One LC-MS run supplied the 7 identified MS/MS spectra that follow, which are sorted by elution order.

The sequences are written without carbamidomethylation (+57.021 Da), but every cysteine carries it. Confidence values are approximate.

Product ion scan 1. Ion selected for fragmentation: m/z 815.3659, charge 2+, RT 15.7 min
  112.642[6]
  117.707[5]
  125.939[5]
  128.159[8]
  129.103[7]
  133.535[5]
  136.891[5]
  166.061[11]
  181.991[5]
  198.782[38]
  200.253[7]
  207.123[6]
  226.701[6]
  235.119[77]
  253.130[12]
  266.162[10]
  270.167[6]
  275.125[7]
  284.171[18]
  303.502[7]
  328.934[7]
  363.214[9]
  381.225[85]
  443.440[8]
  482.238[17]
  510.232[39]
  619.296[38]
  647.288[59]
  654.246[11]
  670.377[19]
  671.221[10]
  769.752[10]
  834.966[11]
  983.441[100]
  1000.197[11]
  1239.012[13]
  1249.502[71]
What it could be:
1) DSGLHHPSDSTDPHK	fairly high, 90%
Peak assignments:
y2 +HK 284.17
y3 +P 381.23
y9 983.44
b5 510.23
b6 +H 647.29
b12 1249.50
y1-H2O 129.10
y2-H2O 266.16
y3-H2O 363.21
a5 482.24
a6 619.30
internal HP-CO 207.12
internal HP 235.12
internal HH 275.13

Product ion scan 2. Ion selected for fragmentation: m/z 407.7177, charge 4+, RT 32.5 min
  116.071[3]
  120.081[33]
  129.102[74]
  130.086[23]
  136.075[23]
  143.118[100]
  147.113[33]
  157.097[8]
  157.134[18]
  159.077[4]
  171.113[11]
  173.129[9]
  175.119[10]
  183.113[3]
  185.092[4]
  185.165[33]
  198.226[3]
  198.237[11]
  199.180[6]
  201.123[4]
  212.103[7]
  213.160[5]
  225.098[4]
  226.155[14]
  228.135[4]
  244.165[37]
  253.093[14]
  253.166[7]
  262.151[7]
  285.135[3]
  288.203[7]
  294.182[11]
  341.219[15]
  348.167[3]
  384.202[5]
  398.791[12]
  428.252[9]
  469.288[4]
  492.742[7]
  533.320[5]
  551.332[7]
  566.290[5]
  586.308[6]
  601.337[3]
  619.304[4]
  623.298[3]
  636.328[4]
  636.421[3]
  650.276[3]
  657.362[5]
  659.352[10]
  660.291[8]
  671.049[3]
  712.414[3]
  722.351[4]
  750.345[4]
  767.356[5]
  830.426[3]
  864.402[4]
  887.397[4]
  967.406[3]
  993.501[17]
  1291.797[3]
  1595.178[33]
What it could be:
1) GLVLDHGGRHPNMPK	fairly high, 90%
Peak assignments:
y1 +K 147.11
y2 +P 244.17
y9 993.50
y11^2 +DH 623.30
b2 +GL 171.11
y1-H2O 129.10
y1-NH3 130.09
y2-H2O 226.16
a2 143.12

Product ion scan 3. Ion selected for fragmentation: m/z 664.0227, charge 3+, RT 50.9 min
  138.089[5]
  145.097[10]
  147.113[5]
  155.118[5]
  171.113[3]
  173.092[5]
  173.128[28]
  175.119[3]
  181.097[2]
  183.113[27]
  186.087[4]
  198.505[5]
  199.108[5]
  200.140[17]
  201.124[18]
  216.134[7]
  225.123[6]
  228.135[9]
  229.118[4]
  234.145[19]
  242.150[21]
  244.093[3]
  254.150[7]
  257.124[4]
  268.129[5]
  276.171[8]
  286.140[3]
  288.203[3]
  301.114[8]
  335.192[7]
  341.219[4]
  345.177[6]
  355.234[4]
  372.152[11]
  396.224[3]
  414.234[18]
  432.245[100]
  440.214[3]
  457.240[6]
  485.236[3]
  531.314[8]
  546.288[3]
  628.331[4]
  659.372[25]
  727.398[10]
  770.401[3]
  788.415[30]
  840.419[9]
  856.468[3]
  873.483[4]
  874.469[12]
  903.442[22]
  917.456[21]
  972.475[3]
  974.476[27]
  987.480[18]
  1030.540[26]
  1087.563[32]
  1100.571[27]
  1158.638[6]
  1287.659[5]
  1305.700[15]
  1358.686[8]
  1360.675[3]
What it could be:
1) VTAGQDIFKIEEGAVPTSK	high, 99%
Peak assignments:
y1 +K 147.11
y2 +S 234.15
y3 +T 335.19
y4 +P 432.25
y5 +V 531.31
y7 +GA 659.37
y8 +E 788.42
y9 +E 917.46
y10 +I 1030.54
y11 +K 1158.64
y12 +F 1305.70
b2 +VT 201.12
b5 +AGQ 457.24
y2-H2O 216.13
y4-H2O 414.23
y8-H2O 770.40
b2-H2O 183.11
b3-H2O 254.15
b5-NH3 440.21
a2 173.13
internal TA-CO 145.10
internal AV 171.11
internal TA 173.09
internal PT-H2O 181.10
internal GQ 186.09
internal PT 199.11
internal GAV 228.14
internal DI 229.12
internal QD 244.09
internal AGQ 257.12
internal PTS-H2O 268.13
internal FK 276.17
internal PTS 286.14
internal GQD 301.11
internal AGQD 372.15

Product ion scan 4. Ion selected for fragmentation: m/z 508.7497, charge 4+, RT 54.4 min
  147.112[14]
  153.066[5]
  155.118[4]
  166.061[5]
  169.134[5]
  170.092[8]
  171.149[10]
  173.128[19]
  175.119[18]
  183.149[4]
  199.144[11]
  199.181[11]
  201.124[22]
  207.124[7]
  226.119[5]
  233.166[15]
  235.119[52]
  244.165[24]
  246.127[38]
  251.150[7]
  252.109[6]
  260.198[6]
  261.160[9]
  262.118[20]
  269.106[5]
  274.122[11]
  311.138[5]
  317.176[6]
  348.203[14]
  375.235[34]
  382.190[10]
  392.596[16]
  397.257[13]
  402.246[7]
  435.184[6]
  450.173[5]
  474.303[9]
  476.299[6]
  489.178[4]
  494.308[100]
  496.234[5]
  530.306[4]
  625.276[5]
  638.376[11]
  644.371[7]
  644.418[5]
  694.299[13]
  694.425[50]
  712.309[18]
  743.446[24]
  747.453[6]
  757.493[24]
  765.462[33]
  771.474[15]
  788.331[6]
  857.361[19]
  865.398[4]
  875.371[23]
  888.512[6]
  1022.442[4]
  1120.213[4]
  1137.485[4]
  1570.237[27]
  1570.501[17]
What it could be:
1) LMHNESYFNMASLPHLK	high, 99%
Peak assignments:
y1 +K 147.11
y2 +L 260.20
y3 +H 397.26
y4 +P 494.31
y6 +SL 694.43
y7 +A 765.46
b3 +LMH 382.19
b4 +N 496.23
b5 +E 625.28
b6 +S 712.31
b7 +Y 875.37
b8 +F 1022.44
y4-H2O 476.30
y7-H2O 747.45
b6-H2O 694.30
b7-H2O 857.36
internal LPH 348.20

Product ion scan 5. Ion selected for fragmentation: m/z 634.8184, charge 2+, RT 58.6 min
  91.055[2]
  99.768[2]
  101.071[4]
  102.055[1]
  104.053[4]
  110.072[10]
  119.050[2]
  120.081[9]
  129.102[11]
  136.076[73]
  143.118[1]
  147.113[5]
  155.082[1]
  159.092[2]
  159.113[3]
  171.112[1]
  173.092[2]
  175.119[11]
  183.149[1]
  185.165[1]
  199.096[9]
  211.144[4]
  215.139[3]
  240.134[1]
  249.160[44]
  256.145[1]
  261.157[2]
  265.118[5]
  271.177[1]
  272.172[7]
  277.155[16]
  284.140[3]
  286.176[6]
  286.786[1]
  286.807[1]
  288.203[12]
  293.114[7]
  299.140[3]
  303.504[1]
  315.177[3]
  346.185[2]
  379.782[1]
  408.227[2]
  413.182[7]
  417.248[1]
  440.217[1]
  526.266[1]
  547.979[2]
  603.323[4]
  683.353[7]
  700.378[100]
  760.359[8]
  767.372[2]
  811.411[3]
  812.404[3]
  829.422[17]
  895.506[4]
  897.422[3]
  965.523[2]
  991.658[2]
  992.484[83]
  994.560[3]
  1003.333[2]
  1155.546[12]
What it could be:
1) LYYEPWELR	high, 99%
Peak assignments:
y1 +R 175.12
y2 +L 288.20
y3 +E 417.25
y4 +W 603.32
y5 +P 700.38
y6 +E 829.42
y7 +Y 992.48
y8 +Y 1155.55
b2 +LY 277.16
b3 +Y 440.22
y2-NH3 271.18
y5-NH3 683.35
y6-H2O 811.41
a2 249.16
internal PW-CO 256.15
internal YE-CO 265.12
internal PW 284.14
internal YE 293.11
internal EPW 413.18
internal PWEL 526.27
E immonium 102.06
Y immonium 136.08
W immonium 159.09

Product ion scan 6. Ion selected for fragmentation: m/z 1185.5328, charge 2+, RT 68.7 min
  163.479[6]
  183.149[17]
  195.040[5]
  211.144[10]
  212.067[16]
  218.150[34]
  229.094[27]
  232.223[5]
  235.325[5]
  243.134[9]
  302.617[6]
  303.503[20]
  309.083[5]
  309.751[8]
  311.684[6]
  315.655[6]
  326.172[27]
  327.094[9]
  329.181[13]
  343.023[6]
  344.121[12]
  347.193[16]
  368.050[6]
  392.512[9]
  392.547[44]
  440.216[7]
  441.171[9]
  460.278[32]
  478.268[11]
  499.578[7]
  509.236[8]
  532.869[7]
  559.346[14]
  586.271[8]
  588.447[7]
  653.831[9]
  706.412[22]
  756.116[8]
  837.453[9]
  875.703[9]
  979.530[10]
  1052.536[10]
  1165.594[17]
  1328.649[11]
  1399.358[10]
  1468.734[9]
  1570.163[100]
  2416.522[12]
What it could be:
1) NNDPIDNSGDYGEAAMFVIEAK	high, 99%
Peak assignments:
y2 +AK 218.15
y3 +E 347.19
y4 +I 460.28
y5 +V 559.35
y6 +F 706.41
y7 +M 837.45
y9 +AA 979.53
y11 +GE 1165.59
y12 +Y 1328.65
b2 +NN 229.09
b3 +D 344.12
b4 +P 441.17
y3-H2O 329.18
b2-NH3 212.07
b3-NH3 327.09
internal DPI 326.17
internal NDPI 440.22

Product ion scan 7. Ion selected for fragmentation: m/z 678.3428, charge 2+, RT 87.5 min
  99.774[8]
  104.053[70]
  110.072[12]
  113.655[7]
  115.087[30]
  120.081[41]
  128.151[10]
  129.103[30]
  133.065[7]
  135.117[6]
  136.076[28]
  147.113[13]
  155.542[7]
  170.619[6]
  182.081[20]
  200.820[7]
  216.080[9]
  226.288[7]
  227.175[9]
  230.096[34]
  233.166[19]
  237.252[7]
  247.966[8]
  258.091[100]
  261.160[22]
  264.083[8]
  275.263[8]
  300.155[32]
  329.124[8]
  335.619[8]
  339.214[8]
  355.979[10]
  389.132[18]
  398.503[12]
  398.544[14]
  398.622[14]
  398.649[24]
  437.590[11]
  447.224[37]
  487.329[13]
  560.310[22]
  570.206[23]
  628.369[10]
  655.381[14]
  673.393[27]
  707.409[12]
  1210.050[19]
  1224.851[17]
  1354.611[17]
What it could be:
1) IFLGEILPCMY	high, 99%
Peak assignments:
y1 +Y 182.08
y4 +PCM 570.21
b2 +IF 261.16
b5 +LGE 560.31
b6 +I 673.39
b6-H2O 655.38
a2 233.17
internal LGE 300.16
internal PCM 389.13
internal FLGE 447.22
M immonium 104.05
F immonium 120.08
Y immonium 136.08

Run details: This sample is of Schistosoma mansoni origin. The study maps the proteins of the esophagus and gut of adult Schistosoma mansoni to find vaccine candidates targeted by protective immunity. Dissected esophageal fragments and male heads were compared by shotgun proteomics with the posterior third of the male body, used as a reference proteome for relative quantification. Experimental condition: material: esophageal fragment; time: adult, 45 days after mouse infection. Digest: trypsin.